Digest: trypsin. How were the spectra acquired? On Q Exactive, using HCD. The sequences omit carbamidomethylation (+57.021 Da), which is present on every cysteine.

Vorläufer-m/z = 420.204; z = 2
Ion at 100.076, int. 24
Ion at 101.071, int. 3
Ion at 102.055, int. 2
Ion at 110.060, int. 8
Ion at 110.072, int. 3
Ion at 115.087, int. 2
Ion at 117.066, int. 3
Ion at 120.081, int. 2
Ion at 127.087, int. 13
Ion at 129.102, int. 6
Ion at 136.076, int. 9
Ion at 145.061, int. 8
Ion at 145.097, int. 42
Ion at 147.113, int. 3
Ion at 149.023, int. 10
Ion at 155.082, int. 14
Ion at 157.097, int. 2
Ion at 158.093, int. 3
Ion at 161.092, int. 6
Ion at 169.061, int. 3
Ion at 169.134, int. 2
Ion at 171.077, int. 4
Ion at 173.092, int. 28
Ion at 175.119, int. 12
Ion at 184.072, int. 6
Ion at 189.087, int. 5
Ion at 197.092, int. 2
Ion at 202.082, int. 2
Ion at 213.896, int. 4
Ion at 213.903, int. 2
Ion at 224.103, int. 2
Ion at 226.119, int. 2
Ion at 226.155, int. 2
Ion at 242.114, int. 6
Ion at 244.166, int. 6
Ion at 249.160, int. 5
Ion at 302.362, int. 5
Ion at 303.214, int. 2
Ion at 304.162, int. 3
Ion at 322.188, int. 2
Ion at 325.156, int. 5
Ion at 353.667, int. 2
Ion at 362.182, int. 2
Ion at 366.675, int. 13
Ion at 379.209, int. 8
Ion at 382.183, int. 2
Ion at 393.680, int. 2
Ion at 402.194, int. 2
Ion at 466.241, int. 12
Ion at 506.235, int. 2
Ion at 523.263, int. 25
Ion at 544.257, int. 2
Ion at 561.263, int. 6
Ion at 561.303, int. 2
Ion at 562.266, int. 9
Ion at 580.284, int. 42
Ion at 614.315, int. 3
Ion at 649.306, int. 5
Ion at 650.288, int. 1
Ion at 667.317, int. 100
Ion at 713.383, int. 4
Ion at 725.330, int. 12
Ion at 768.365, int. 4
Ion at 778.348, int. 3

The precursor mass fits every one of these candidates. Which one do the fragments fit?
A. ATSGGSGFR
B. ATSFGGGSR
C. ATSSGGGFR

A

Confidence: confident, 99%
Annotated peaks:
- 117.066: internal-SG-CO
- 120.081: immonium F
- 145.061: internal-SG
- 145.097: a2
- 155.082: b2-H2O
- 158.093: y1-NH3
- 161.092: internal-TS-CO
- 171.077: internal-TS-H2O
- 173.092: b2
- 175.119: y1
- 184.072: internal-SGG-H2O
- 189.087: internal-TS
- 202.082: internal-SGG
- 242.114: b3-H2O
- 322.188: y2
- 325.156: y7-H2O^2
- 362.182: y3-NH3
- 379.209: y3
- 466.241: y4
- 506.235: y5-NH3
- 523.263: y5
- 580.284: y6
- 649.306: y7-H2O
- 650.288: y7-NH3
- 667.317: y7
- 768.365: y8